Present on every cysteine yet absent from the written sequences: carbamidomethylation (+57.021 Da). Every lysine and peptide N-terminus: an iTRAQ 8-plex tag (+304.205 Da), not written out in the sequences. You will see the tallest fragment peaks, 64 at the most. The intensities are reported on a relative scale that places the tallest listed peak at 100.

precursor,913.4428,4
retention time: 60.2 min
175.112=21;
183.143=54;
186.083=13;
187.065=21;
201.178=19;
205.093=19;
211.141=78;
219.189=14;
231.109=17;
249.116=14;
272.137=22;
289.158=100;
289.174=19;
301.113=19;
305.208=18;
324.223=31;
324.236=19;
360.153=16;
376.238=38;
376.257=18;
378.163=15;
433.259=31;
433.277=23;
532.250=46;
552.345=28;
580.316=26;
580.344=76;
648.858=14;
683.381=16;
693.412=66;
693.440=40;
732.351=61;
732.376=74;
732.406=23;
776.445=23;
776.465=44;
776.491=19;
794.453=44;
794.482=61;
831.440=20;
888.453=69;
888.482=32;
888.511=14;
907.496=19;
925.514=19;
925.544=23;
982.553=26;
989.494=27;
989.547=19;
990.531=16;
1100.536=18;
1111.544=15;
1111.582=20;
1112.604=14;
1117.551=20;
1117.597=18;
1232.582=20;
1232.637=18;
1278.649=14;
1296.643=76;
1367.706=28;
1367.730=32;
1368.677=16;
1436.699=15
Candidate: AGFLTMGENAAPLIFTEFGFDQTGVSIQDNR
Assignment confidence: 0.99
Next best: none in contention
Modifications: only the fixed ones
Precursor error: -16.7 ppm
Cleavages seen: 18 of 30
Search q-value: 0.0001
Observed mass: 3649.742 Da
Stretches of unproven order: G7-E8, N9-A10, P12-F18, G19-F20, S26-I27, Q28-D29, N30-R31
Peaks accounted for: {"y2-NH3": 272.137, "y2": 289.158, "int. GEN": 301.113, "b1": 376.257, "b2": 433.277, "y4": 532.250, "a3": 552.345, "b3": 580.344, "b4": 693.412, "y6": 732.351, "b5-H2O": 776.465, "b5": 794.482, "y7": 831.440, "y8": 888.453, "b6-H2O": 907.496, "b6": 925.514, "y9": 989.494, "y10-NH3": 1100.536, "b8": 1111.582, "y10": 1117.551, "y11": 1232.582, "b10-H2O": 1278.649, "b10": 1296.643, "b11": 1367.706, "y13": 1436.699}

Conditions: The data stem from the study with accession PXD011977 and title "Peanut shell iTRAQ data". The sample material stems from Arachis hypogaea. The sample: run type: fraction series; material: shell; extract: high-pH reversed-phase peptide fraction; itraq channels: mixed treatment conditions. Proteolysis: trypsin. What were the spectra measured on? TripleTOF 5600.